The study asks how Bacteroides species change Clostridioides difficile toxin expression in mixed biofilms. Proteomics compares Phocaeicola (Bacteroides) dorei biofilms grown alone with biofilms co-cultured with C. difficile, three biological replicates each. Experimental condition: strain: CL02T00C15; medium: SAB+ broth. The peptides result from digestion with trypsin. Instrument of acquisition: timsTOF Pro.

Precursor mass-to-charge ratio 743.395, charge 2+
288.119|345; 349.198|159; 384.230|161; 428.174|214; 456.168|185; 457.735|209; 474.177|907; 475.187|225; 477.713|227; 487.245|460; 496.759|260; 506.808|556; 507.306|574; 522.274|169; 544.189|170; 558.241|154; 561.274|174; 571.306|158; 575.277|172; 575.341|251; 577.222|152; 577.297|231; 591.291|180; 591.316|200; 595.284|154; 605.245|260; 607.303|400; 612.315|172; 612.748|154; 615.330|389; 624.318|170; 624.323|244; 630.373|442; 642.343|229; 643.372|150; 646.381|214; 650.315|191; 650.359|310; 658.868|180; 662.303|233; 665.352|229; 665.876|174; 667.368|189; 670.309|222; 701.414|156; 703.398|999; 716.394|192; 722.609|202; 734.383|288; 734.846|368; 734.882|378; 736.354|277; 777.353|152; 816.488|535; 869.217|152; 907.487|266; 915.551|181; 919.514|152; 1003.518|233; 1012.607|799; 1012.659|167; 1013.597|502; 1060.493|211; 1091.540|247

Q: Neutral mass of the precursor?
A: 1484.775 Da, found by subtracting 1.00728 from the m/z and multiplying the difference by 2.

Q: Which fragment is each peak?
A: 575.34 [y5+], 646.38 [y6+], 703.40 [y7+], 816.49 [y8+], 915.55 [y9+], 1012.61 [y10+], 506.81 [y10++], 650.36 [y13++], 288.12 [b3+], 474.18 [b5+], 670.31 [b7+], 591.32 [y12-NH3++], 456.17 [b5-H2O+], 734.38 [precursor-H2O++], 734.88 [precursor-NH3++], 507.31 [y10++ isotope]

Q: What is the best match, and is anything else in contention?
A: DATGEPVIGASVLEK
Confidence: very strong, 99%
Other possibilities: none found

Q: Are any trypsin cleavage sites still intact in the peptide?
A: Missed sites: 0.

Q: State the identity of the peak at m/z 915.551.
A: m/z 915.551 is labelled y9+, which refers to the last 9 residues (VIGASVLEK), charge 1+.

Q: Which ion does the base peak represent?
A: At m/z 703.398 the ion is y7+, which denotes the last 7 residues (GASVLEK), charge 1+.

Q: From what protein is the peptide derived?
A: TonB-dependent receptor (E1I98_13325, A0A4R4GM42), residues 55 to 69; it is shared, with other genes numbering 7.